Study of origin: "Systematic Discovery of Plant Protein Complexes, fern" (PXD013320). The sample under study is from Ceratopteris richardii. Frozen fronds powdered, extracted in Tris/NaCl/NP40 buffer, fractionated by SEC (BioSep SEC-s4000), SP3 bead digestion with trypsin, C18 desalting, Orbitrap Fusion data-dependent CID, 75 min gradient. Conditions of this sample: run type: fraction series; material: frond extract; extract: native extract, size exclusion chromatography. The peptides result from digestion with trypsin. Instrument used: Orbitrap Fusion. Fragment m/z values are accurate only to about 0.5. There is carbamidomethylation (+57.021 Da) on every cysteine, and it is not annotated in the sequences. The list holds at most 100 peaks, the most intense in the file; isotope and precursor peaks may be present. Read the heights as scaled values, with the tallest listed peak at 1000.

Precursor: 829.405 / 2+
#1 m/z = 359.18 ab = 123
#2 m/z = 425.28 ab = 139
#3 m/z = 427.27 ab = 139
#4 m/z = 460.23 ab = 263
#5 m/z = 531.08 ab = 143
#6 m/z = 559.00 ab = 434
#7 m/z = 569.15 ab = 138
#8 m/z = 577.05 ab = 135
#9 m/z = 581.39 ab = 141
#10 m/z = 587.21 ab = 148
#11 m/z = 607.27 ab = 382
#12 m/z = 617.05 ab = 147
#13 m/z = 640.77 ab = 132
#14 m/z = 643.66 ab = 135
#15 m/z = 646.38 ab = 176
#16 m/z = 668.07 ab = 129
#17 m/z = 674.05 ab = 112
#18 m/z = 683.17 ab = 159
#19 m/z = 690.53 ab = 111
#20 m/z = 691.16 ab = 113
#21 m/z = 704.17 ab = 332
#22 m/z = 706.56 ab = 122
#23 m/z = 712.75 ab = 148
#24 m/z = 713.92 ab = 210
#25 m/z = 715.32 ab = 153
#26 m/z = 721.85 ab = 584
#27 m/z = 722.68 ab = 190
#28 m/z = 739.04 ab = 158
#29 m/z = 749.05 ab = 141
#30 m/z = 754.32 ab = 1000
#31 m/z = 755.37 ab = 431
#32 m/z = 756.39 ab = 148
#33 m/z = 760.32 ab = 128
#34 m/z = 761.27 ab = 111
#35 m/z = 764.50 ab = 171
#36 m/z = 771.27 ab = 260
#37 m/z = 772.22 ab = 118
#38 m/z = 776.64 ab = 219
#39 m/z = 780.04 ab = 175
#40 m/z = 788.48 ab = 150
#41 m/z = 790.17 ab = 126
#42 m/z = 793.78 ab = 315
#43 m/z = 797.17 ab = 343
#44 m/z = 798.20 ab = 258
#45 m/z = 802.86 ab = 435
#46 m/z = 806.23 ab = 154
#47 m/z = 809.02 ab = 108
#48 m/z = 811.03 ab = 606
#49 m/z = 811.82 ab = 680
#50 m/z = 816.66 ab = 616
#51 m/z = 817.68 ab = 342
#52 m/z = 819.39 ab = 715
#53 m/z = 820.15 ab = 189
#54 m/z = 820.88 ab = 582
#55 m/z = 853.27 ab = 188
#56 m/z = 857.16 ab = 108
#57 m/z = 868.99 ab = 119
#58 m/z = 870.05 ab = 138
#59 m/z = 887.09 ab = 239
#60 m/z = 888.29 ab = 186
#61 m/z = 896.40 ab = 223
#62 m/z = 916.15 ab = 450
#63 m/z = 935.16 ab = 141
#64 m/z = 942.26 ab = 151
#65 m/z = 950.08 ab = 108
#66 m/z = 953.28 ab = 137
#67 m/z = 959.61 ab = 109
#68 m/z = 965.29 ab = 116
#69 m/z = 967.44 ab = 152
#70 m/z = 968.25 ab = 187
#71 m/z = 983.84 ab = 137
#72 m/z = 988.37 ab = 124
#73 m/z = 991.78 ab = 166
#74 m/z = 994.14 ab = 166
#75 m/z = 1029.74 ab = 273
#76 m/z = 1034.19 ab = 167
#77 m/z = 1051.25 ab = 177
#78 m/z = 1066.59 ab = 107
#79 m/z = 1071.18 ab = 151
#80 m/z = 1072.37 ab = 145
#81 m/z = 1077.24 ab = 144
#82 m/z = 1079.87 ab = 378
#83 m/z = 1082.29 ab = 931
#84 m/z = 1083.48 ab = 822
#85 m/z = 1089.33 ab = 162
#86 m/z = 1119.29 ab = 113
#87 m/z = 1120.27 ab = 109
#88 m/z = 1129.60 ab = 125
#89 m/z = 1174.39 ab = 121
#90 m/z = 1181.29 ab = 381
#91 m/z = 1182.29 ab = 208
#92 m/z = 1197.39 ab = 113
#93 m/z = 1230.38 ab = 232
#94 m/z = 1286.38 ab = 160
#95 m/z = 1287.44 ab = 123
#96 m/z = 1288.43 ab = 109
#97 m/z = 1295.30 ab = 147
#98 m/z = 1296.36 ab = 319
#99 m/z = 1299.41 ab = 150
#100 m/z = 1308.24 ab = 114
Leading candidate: TNM[Oxidation]NVDNVFFTIAR
Certainty: 99%
Mods: oxidation on M3
Calculated monoisotopic mass: 1656.7930 Da
Protein match: Uncharacterized protein (KP509_27G031300, A0A8T2RH78)
Observed mass: 1656.795 Da
Peak annotations:
y(6) 754.32
y(9) 1082.29
y(12) 2+ 721.85
y(6) isotope 755.37
y(5) 607.27
y(4) 460.23
y(8) 967.44
b(11) 1299.41
y(7) 2+ 427.27
y(3) 359.18
b(6) 691.16